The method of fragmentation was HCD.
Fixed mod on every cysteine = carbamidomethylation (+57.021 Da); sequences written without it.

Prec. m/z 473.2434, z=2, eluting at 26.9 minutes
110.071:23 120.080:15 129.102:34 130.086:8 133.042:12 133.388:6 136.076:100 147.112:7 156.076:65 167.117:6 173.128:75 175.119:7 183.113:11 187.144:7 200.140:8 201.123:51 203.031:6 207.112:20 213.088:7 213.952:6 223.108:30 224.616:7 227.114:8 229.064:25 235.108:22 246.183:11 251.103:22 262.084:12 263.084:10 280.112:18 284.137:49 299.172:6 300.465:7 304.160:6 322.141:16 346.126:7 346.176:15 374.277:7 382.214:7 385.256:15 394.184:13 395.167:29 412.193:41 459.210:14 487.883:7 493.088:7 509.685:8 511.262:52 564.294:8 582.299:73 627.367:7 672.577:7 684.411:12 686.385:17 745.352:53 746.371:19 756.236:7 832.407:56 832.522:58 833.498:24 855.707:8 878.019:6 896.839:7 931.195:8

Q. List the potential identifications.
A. ISYAVQGAH - firm, 99%

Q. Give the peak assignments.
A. imm Y at 136.076; a2 at 173.128; y6 at 582.299; y1 at 156.076; y5 at 511.262; b2 at 201.123; y3 at 284.137; y4 at 412.193; int SY-CO at 223.108; y4-NH3 at 395.167; imm H at 110.071; int YA at 235.108; int SY at 251.103; int YA-CO at 207.112; int SYA at 322.141; b3-H2O at 346.176; y4-H2O at 394.184; b2-H2O at 183.113; y2 at 227.114; int AVQ at 299.172